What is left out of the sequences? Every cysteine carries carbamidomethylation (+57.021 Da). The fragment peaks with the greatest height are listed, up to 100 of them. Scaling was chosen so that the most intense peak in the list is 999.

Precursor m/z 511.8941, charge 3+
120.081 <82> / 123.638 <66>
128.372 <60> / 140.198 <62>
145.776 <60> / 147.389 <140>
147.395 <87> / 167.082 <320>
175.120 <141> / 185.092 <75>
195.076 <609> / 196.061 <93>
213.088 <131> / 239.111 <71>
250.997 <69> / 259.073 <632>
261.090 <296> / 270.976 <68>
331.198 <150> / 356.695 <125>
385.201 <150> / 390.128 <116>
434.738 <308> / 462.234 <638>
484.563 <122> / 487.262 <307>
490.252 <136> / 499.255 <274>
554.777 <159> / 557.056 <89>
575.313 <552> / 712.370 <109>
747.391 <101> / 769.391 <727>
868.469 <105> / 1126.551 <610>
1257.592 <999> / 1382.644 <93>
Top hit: EMM(+15.99)EEVGHLSAER
Match probability: 0.50
Other candidates: EM(+15.99)MEEVGHLSAER, 0.50
Protein: Uncharacterized protein LOC113494126 isoform X1 (LOC113494126, A0A7E5VIJ3)
Residues: 7461-7473
Species: Trichoplusia ni
Ion assignments, assuming the first: 175.120 -> y1+, 261.090 -> b2+, 356.695 -> y6++, 385.201 -> y7++, 434.738 -> y8++, 462.234 -> y4+, 490.252 -> y9-H2O++, 499.255 -> y9++, 554.777 -> y10-H2O++, 575.313 -> y5+, 712.370 -> y6+, 769.391 -> y7+, 868.469 -> y8+, 1126.551 -> y10+

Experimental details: Species in the dataset: Spodoptera frugiperda and Trichoplusia ni. Digestion was done with trypsin. Multiply charged fragments may be listed at their singly charged m/z, since the data were charge-deconvoluted.